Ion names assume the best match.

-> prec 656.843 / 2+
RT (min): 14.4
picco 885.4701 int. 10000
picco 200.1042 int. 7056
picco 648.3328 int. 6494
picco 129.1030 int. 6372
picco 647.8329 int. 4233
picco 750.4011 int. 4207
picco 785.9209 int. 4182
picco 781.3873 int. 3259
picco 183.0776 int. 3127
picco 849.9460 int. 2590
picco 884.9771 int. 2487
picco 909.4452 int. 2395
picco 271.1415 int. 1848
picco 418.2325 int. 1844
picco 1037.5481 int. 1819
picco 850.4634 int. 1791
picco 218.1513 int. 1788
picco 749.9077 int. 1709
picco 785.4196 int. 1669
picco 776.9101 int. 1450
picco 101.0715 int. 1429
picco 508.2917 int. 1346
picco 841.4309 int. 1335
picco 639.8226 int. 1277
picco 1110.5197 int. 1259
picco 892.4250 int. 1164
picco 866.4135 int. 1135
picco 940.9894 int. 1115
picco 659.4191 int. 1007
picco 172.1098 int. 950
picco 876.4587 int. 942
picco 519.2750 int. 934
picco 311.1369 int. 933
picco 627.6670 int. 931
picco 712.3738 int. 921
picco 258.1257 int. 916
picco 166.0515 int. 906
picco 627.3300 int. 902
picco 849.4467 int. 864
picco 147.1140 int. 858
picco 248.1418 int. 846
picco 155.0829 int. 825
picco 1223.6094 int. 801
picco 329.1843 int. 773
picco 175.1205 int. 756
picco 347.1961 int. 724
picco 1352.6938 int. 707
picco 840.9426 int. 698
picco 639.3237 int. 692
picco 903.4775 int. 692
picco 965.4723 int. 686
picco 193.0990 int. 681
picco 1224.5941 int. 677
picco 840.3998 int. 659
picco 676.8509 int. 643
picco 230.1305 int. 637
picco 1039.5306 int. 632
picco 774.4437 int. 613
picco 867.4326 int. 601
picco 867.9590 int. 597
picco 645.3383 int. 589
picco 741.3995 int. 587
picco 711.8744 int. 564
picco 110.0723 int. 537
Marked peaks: y1 = 175.1205 | y4 = 508.2917 | y7 = 781.3873 | y8 = 909.4452 | y9 = 1037.5481 | y9^2+ = 519.2750 | b8 = 892.4250 | b2-H2O = 258.1257 | a1 = 101.0715 | a2 = 248.1418 | p-H2O^2+ = 647.8329 | p-NH3^2+ = 648.3328
Top candidate: QFKQGTDSVFR
How sure: very strong
Formula: C58H89N17O18 | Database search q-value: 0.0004 | Observed mass: 1311.671 Da | Stretches of unproven order: Q1-F2, G5-D7, V9-F10
Apparently also in the isolation window: AQAQAPDRNIEDLKAEAK (3+, m/z 656.68): y1 = 147.1140 | b2 = 200.1042 | y2 = 218.1513 | b3 = 271.1415 | y3 = 347.1961 | y4 = 418.2325 | y7 = 774.4437

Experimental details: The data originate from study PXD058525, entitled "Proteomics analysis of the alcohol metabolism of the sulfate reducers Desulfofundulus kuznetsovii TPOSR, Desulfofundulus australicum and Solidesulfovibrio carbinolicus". Protease for the digest: trypsin. Instrument and fragmentation method: Orbitrap Exploris 480, HCD.